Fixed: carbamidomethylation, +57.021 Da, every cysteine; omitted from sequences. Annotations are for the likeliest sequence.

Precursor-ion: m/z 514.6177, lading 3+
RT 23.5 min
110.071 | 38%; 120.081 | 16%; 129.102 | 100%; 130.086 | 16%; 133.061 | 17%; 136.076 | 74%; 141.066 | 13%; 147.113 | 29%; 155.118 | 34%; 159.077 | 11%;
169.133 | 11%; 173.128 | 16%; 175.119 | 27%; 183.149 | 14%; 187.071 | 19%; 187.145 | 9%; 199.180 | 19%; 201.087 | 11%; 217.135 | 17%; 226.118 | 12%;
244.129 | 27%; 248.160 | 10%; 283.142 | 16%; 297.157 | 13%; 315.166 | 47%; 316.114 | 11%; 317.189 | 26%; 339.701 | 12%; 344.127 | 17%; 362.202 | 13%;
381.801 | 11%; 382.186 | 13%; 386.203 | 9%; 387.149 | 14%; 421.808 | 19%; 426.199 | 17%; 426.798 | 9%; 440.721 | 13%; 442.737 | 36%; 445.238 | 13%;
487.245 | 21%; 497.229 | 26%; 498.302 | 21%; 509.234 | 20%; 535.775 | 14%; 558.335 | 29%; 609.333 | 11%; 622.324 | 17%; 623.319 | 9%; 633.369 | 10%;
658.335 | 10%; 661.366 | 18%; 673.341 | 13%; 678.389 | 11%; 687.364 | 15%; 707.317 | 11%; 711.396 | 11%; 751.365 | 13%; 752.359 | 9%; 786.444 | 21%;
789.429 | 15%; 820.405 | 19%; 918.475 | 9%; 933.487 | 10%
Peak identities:
y1 +K 147.113
y6 707.317
y7 +I 820.405
y8 +I 933.487
y9^2 +H 535.775
y1-18 129.102
y1-17 130.086
Imm-H 110.071
Imm-F 120.081
Likeliest peptide: KVPFHIINESTEK
ID confidence: probable
Mods: none
Calculated monoisotopic mass: 1540.8249 Da
Mass error: +4.1 ppm
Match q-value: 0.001

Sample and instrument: Enzyme: trypsin. Which instrument and fragmentation? Q Exactive and HCD.